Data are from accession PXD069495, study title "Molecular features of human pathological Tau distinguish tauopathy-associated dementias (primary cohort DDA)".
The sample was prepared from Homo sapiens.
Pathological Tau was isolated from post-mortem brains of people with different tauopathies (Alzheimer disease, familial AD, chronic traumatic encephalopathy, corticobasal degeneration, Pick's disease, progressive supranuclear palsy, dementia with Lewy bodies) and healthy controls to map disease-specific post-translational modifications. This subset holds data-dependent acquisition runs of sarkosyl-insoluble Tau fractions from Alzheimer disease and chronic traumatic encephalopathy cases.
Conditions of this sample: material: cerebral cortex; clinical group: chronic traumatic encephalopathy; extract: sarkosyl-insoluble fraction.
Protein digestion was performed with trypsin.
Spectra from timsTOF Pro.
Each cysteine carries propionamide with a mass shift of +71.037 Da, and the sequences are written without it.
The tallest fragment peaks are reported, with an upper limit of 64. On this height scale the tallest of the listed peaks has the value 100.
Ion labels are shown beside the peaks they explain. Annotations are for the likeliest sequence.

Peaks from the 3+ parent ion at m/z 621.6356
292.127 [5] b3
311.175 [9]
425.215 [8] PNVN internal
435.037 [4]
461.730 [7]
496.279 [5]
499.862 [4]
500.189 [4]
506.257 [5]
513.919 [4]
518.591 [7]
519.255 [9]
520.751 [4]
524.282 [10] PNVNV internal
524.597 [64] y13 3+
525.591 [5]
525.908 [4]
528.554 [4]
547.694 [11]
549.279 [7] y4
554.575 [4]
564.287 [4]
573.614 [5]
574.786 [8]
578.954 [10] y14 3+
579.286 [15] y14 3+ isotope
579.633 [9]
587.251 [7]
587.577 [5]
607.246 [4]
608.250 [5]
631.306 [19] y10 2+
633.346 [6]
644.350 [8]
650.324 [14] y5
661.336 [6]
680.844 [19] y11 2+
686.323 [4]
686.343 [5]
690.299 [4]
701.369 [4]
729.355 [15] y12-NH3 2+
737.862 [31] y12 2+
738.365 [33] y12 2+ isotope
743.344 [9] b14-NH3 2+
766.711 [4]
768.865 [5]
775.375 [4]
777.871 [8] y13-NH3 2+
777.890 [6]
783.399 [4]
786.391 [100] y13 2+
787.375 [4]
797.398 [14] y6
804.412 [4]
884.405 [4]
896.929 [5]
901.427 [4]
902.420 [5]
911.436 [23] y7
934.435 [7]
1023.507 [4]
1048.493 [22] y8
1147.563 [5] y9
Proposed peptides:
1) AGYPNVNVHNFTTSWR - 0.99
PTMs: none; Formula: C84H119N25O24; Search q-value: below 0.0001; Taxon: Homo sapiens; Neutral mass: 1861.885 Da; Specificity: one end was not made by the enzyme